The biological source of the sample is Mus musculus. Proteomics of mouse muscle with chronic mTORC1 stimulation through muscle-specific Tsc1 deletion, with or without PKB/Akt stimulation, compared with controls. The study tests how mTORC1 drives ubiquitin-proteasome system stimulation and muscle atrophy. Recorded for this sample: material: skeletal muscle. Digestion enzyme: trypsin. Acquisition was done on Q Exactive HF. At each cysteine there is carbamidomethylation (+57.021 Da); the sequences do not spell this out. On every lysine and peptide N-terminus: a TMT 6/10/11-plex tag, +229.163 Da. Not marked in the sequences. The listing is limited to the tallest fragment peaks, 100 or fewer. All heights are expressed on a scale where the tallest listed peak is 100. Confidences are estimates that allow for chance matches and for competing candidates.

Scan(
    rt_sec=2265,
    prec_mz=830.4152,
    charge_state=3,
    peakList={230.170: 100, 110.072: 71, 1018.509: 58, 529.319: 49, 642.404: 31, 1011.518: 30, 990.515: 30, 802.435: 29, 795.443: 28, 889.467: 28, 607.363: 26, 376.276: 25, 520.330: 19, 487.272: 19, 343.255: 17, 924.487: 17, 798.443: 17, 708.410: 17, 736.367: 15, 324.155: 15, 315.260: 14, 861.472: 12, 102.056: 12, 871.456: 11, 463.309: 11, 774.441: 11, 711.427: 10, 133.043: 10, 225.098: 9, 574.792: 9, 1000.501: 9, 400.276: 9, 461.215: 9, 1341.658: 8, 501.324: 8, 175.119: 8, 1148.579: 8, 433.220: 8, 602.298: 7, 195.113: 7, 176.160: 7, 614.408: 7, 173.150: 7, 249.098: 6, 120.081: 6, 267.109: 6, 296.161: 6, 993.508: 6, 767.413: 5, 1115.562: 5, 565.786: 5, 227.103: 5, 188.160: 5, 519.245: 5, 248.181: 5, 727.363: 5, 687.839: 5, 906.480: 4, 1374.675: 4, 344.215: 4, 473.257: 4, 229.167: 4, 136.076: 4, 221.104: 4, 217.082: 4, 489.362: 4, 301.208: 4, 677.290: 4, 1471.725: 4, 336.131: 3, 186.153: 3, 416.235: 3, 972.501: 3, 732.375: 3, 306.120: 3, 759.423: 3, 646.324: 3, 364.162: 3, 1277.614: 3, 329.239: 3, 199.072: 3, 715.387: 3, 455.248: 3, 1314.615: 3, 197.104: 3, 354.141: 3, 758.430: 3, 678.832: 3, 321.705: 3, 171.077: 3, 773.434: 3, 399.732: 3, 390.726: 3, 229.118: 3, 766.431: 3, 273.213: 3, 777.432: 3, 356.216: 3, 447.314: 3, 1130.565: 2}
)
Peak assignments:
- y1 +K, 376.28
- y2 +S, 463.31
- y3 +G, 520.33
- y4 +S, 607.36
- y5 +T, 708.41
- y6 +S, 795.44
- y7 +E, 924.49
- y8 +S, 1011.52
- y9 +H, 1148.58
- y9^2, 574.79
- y10 +E, 1277.61
- y11 +P, 1374.68
- y11^2, 687.84
- y12 +P, 1471.73
- y12^2, 736.37
- b1 +L, 343.26
- b2 +G, 400.28
- b3 +E, 529.32
- b4 +L, 642.40
- b5 +C, 802.44
- b6 +S, 889.47
- b7 +E, 1018.51
- b8 +P, 1115.56
- b10 +PE, 1341.66
- y6-H2O, 777.43
- y7-H2O, 906.48
- y8-H2O, 993.51
- y9-H2O, 1130.57
- y9-H2O^2, 565.79
- y11-H2O^2, 678.83
- y12-H2O^2, 727.36
- b6-H2O, 871.46
- b7-H2O, 1000.50
- a1, 315.26
- a3, 501.32
- a4, 614.41
- a5, 774.44
- a6, 861.47
- a7, 990.52
- internal PP, 195.11
- internal HS-CO, 197.10
- internal SE-H2O, 199.07
- internal SE, 217.08
- internal HS, 225.10
- internal EP, 227.10
- internal EH-H2O, 249.10
- internal EH, 267.11
- internal EPP, 324.16
- internal EHS-H2O, 336.13
- internal EHS, 354.14
- internal PEH, 364.16
- internal PPEH, 461.22
- internal PPEHSE, 677.29
- Imm-E, 102.06
- Imm-H, 110.07
- Imm-C(cam), 133.04
- tag ion, 230.17
Proposed sequence: LGELCSEPPEHSESTSGSK (firm)
Mods: only the fixed ones | Elemental formula: C98[13C]8H171N25[15N]2O39S | Precursor mass error: +3.2 ppm | Share of listed intensity explained: 81% | Bond coverage: 18 of 18 | Observed mass: 2488.224 Da